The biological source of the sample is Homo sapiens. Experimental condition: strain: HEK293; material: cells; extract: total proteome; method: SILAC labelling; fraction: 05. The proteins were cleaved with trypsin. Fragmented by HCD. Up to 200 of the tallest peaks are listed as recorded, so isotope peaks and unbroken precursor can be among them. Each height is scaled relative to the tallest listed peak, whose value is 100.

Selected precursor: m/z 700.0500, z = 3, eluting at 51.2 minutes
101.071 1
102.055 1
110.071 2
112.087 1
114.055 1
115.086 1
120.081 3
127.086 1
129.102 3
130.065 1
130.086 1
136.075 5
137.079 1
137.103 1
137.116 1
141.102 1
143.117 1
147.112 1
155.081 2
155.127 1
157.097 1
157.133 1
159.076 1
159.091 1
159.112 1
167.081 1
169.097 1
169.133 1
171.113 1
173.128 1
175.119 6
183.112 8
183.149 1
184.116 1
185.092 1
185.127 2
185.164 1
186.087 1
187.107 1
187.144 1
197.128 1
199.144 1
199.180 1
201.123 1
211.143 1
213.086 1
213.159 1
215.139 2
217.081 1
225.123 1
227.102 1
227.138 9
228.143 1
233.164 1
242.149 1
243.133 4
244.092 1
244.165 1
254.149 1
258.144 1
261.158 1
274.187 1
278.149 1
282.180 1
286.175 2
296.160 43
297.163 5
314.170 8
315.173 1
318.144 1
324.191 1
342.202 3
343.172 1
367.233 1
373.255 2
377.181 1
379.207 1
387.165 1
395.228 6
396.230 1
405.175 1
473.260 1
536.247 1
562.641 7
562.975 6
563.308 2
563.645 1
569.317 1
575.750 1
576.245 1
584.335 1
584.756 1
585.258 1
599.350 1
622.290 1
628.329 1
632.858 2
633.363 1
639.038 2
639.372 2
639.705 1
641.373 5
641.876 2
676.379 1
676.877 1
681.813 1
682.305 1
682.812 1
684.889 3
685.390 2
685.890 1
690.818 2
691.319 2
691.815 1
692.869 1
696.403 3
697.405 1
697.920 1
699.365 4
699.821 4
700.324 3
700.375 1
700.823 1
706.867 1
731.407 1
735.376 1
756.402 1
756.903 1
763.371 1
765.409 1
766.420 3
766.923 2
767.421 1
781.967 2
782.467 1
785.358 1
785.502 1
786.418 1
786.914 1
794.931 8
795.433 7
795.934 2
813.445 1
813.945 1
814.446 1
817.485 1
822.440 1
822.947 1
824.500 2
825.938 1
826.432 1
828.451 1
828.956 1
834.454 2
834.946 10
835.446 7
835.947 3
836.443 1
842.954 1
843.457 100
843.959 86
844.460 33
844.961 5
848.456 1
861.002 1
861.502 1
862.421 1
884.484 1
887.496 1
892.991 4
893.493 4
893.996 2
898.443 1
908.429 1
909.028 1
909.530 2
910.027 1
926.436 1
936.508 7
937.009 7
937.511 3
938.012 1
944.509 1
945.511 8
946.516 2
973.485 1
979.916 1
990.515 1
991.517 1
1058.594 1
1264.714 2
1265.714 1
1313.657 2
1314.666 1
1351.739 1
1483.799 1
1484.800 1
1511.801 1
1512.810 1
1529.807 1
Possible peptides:
  [Acetyl]-ALSVPGYSPGFRKPPEVVR, 99%
Mods: acetylation on the N-terminus; Mass error: -4.3 ppm; Backbone bonds with an ion: 14 of 18; Source protein: Protein downstream neighbor of Son (DONSON, Q9NYP3); Precursor neutral mass: 2097.128 Da; Stretches of unproven order: P9-R12, P15-E16
Fragment matches: 102.055: immonium E, 112.087: immonium R-NH3, 114.055: b1, 120.081: immonium F, 127.086: int. PG-CO, 136.075: immonium Y, 137.079: immonium Y 13C, 155.081: int. PG, 157.097: int. SP-CO, 159.112: int. SV-CO, 167.081: int. SP-H2O, 169.097: int. SV-H2O, 169.133: int. VP-CO, 173.128: int. LS-CO, 175.119: y1, 183.112: int. LS-H2O, 184.116: int. LS-H2O 13C, 185.092: int. SP, 187.107: int. SV, 197.128: int. VP, 199.144: a2, 201.123: int. LS, 227.102: int. PE, 227.138: b2, 228.143: b2 13C, 254.149: int. VPG, 274.187: y2, 286.175: a3, 296.160: b3-H2O, 297.163: b3-H2O 13C, 314.170: b3, 315.173: b3 13C, 318.144: int. PGY, 373.255: y3, 395.228: b4-H2O, 396.230: b4-H2O 13C, 405.175: int. PGYS, 584.335: y10-NH3++, 599.350: y5, 632.858: y11-NH3++, 633.363: y11-NH3++ 13C, 641.373: y11++, 641.876: y11++ 13C, 676.379: y12-NH3++, 676.877: y12-NH3++ 13C, 684.889: y12++, 685.390: y12++ 13C, 685.890: y12++ 13C2, 692.869: b13-H2O++, 696.403: y6, 697.405: y6 13C, 766.420: y13++, 766.923: y13++ 13C, 767.421: y13++ 13C2, 786.418: y14-NH3++, 786.914: y14-NH3++ 13C, 794.931: y14++, 795.433: y14++ 13C, 795.934: y14++ 13C2, 824.500: y7, 834.454: y15-H2O++, 834.946: y15-NH3++, 835.446: y15-NH3++ 13C, 835.947: y15-NH3++ 13C2, 836.443: y15-NH3++ 13C3, 843.457: y15++, 843.959: y15++ 13C, 844.460: y15++ 13C2, 844.961: y15++ 13C3, 884.484: y16-NH3++, 892.991: y16++, 893.493: y16++ 13C, 893.996: y16++ 13C2, 936.508: y17++, 937.009: y17++ 13C, 937.511: y17++ 13C2, 938.012: y17++ 13C3, 1264.714: y11-NH3, 1265.714: y11-NH3 13C, 1351.739: y12-NH3